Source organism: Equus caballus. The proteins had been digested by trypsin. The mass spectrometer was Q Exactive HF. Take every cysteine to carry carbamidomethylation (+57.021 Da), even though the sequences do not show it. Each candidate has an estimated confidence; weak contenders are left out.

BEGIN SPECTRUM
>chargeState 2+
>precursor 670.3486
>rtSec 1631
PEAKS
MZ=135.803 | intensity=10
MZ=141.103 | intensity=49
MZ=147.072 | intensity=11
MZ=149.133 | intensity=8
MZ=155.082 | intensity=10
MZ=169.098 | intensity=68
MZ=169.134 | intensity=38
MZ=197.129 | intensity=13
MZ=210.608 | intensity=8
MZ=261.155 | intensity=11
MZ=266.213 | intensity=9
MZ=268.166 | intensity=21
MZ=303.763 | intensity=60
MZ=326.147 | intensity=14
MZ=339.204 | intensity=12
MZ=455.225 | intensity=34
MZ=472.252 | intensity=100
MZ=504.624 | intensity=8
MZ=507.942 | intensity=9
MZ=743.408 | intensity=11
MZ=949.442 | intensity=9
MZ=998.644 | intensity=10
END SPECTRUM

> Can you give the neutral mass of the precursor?
It comes to 1338.683 Da, via (m/z − 1.00728) × 2.

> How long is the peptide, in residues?
Its length is 13 residues.

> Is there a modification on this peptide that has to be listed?
No modifications to list.

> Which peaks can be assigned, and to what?
mz,ion
141.103,a2
169.098,b2
169.134,internal PV-CO
197.129,internal PV
261.155,y2
268.166,b3
326.147,internal PNN
339.204,b4
455.225,y4-NH3
472.252,y4
743.408,y7

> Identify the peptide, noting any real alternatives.
APVAEEATVPNNK
Conf.: 99%
Next best: none close

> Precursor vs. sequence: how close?
The theoretical m/z is 670.3462, which gives an error of +3.5 ppm.

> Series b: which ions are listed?
b2, b3 and b4.